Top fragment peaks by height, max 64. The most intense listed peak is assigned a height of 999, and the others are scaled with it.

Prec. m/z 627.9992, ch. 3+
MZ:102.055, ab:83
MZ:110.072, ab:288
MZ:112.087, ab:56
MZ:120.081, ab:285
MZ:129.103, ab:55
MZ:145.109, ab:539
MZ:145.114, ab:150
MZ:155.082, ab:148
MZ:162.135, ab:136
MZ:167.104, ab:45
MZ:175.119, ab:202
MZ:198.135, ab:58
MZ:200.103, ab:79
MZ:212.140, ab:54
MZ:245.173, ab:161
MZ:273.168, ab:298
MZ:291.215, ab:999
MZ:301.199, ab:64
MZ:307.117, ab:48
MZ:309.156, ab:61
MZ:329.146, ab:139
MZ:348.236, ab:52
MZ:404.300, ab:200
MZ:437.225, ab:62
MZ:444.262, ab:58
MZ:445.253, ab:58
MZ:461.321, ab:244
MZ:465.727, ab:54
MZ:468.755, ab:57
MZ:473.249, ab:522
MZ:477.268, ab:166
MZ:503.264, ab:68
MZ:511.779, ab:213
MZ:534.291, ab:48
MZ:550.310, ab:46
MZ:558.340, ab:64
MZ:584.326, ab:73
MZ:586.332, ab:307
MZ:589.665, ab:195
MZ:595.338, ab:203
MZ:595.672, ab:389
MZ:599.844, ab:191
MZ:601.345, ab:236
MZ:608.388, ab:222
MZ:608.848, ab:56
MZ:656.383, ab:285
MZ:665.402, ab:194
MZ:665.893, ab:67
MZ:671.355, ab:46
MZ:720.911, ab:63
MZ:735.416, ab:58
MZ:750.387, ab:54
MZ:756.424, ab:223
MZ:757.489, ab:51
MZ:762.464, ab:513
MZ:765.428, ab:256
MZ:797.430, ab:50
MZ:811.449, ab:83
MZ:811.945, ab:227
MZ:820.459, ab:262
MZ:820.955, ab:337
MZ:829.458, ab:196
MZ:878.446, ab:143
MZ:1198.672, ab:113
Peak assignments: {"y1 +K(itraq4)": 291.215, "y2 +I": 404.300, "y3 +G": 461.321, "y4 +F": 608.388, "y6 +PG": 762.464, "b1 +(itraq4)-Q": 273.168, "b3 +AE": 473.249, "b4 +L": 586.332, "b6 +PN": 797.430, "b7++ +R": 477.268, "y10-H3PO4": 1198.672, "y10-H3PO4++": 599.844, "y11-H3PO4++": 656.383, "y12-H3PO4++": 720.911, "y13-H3PO4++": 756.424, "b7-NH3++": 468.755, "b8-H3PO4++": 511.779, "a1": 245.173, "a3": 445.253, "a4": 558.340, "p-H3PO4+++": 595.338, "int. PG": 155.082, "imm. E": 102.055, "imm. R-NH3": 112.087, "imm. F": 120.081, "whole tag": 145.109, "p-H3PO4+++ isotope": 595.672}
Leading candidate: (itraq4)-QAELPNRS(ph)PGFGIK(itraq4)
Probability: 99%
Precursor mass error: +0.2 ppm
Share of listed intensity explained: 61%
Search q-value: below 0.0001
Protein match: Pre-mRNA-processing factor 40 homolog B (Prpf40b, Q80W14)
Location: 824-837
Organism: Mus musculus
Precursor neutral mass: 1880.976 Da

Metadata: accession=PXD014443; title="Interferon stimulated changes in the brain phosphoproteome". Taxon: Mus musculus. Experimental condition: material: primary astrocytes; extract: singly phosphorylated peptides; fraction: 2. Enzymatic digestion was performed using trypsin. Instrument: Q Exactive.